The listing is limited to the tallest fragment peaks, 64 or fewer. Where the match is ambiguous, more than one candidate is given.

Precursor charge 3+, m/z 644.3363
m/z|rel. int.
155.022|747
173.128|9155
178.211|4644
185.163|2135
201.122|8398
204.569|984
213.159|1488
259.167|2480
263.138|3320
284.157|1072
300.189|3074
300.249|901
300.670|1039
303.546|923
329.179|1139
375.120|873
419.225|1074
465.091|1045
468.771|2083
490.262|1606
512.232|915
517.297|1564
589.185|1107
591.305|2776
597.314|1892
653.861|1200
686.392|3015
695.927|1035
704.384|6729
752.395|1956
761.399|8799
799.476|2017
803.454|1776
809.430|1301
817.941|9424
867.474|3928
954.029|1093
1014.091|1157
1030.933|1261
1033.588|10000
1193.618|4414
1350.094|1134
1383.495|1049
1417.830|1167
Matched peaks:
419.225 → y4+
490.262 → y5+ +A
591.305 → y6+ +T
704.384 → y7+ +I
803.454 → y8+ +V
201.122 → b2+ +TV
686.392 → y7-H2O+
512.232 → b5-H2O+
173.128 → a2+
Leading candidate: TVEEAIGEADIVITATGNK
Confidence: fairly high
Modifications: none; Formula: C82H139N21O32; Calculated monoisotopic mass: 1929.9895 Da; Observed mass: 1929.987 Da

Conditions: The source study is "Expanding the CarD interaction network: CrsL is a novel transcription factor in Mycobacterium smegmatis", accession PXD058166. Sample source (organism): Mycolicibacterium smegmatis. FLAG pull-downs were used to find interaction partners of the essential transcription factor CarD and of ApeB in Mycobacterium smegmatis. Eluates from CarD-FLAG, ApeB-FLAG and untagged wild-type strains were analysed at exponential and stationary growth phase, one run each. Experimental condition: material: cells; genotype: CarD-FLAG; treatment: anhydrotetracycline induction; dose: 1 ng/mL anhydrotetracycline; time: stationary phase (24 h); medium: Middlebrook 7H9 with 0.2% glycerol and 0.05% Tween 80; extract: anti-FLAG immunoprecipitation eluate. Cleavage enzyme: trypsin. Which instrument and fragmentation? Orbitrap Fusion Lumos and HCD.